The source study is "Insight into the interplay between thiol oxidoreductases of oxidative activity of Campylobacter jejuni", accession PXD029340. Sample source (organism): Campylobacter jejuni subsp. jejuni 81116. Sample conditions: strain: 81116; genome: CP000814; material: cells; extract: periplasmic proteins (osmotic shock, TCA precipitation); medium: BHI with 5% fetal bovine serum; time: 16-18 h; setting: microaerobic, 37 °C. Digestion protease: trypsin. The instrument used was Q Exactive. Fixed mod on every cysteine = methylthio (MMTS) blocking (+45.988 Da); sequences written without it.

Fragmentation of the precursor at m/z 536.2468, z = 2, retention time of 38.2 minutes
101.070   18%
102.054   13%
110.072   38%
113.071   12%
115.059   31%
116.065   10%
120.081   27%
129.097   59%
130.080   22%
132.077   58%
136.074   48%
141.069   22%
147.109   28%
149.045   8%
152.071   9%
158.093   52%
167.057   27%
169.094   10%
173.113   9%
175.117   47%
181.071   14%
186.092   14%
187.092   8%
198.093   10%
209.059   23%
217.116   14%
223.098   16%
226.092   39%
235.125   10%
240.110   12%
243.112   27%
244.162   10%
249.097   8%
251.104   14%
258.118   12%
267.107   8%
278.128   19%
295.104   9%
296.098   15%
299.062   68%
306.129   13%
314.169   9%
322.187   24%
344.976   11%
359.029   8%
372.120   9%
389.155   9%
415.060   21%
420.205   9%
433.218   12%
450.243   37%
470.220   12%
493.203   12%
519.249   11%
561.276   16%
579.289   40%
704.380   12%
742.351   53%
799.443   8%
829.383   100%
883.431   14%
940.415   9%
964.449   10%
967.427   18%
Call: NQSYEQFR (confidence 0.99)
Formula: C46H66N14O16; Monoisotopic mass: 1070.4781 Da; Error: +0.9 ppm; Share of listed intensity explained: 40%; Bond coverage: 6 of 7
Assigned peaks: 101.070 imm Q, 102.054 imm E, 120.081 imm F, 136.074 imm Y, 158.093 y1-NH3, 175.117 y1, 243.112 b2, 322.187 y2, 433.218 y3-NH3, 450.243 y3, 470.220 y7-H2O 2+, 493.203 b4, 561.276 y4-H2O, 579.289 y4, 742.351 y5, 829.383 y6, 940.415 y7-NH3